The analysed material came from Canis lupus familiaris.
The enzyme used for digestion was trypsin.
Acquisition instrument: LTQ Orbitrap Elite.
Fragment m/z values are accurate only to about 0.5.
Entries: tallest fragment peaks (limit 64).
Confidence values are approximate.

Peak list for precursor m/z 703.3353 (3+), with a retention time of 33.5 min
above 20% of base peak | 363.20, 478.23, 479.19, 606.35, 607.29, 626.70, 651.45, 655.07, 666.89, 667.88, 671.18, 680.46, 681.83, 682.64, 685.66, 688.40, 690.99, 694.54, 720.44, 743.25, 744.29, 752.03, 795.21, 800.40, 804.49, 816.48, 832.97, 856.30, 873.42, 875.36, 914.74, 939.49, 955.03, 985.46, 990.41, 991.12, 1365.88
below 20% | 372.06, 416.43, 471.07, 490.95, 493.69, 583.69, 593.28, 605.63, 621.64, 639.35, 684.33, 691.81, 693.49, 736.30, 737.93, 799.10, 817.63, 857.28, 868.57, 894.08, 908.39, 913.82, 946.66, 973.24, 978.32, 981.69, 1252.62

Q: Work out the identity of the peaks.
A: 363.20 [y3] | 372.06 [y9+++ or y6++] | 478.23 [y4] | 583.69 [y15+++] | 593.28 [a5] | 606.35 [y5] | 607.29 [y5 13C] | 626.70 [b11++] | 651.45 [y11++] | 720.44 [b6] | 743.25 [y6] | 752.03 [b13++] | 795.21 [y14++] | 856.30 [y7] | 857.28 [y7 13C] | 873.42 [b15++] | 875.36 [y15++] | 908.39 [b8] | 955.03 [y16++] | 985.46 [y8] | 990.41 [y17++] | 1252.62 [b11]

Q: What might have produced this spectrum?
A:
#1 KAC(+57.02)C(+57.02)TVSTSQELHKDTSR 0.99

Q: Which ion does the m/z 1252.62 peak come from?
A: The peak at m/z 1252.62 belongs to b11, i.e. the first 11 residues (KACCTVSTSQE), charge 1+.

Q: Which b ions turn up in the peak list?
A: b6, b8, b11, b13 and b15.